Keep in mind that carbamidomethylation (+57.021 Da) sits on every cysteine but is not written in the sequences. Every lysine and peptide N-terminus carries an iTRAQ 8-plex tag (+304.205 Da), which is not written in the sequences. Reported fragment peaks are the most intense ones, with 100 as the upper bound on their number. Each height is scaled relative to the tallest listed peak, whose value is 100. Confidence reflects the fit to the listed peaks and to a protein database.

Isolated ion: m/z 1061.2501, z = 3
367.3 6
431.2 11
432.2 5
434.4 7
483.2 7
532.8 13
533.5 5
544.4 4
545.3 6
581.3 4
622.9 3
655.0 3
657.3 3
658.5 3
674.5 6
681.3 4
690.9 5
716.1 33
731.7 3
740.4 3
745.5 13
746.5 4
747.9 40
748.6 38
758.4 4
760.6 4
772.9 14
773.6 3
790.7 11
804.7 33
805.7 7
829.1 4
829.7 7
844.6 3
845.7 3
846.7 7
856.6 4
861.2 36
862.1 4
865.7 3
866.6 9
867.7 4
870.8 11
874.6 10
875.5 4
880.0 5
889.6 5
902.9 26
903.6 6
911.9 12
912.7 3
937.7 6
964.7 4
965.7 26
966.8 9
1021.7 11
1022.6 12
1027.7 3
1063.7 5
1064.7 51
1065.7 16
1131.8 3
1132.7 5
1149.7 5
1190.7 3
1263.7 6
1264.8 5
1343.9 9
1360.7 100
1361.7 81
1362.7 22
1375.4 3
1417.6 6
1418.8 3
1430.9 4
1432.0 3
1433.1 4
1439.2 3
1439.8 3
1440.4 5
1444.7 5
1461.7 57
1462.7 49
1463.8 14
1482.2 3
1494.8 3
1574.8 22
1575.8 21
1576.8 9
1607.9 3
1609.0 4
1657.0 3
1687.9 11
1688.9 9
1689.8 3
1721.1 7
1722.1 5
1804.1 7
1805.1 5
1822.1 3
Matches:
* EKVVPM(ox)ADIITPNQFEAELLSGR (prob. 99%)
Mods: oxidation on M6 | Molecular formula: C127[13C]14H233N35[15N]2O43S | Neutral mass: 3180.728 Da | Order not shown by the fragments: E1-K2, P5-M6, A7-D8, L19-R23
Identified fragments:
y5	545.3
y6	674.5
y7	745.5
y8	874.6
y9	1021.7
y10	1149.7
y11	1263.7
y12	1360.7
y13	1461.7
y14	1574.8
y15	1687.9
y15++	844.6
b2	866.6
b3	965.7
b4	1064.7
b4++	532.8
b6++	655.0
b8	1494.8
b8++	747.9
b9	1607.9
b9++	804.7
b10	1721.1
b10++	861.2
b11	1822.1
b11++	911.9
y8-H2O	856.6
b11-H2O	1804.1
b11-H2O++ or b11-NH3++	902.9
y7 M+1	746.5
b2 M+1	867.7
y8 M+1	875.5
b3 M+1	966.8
b4 M+1	1065.7
y11 M+1	1264.8
y12 M+1	1361.7
y13 M+1	1462.7
y14 M+1	1575.8
b9 M+1	1609.0
y15 M+1	1688.9
b10 M+1	1722.1

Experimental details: Species of origin: Rattus rattus. Recorded for this sample: material: INS-1E insulinoma cells; strain: INS-1E. Digestion protease: trypsin. Peptides were fragmented with CID and the spectra were recorded on LTQ Orbitrap Velos. Low-resolution MS/MS; allow 0.5 m/z on fragment masses.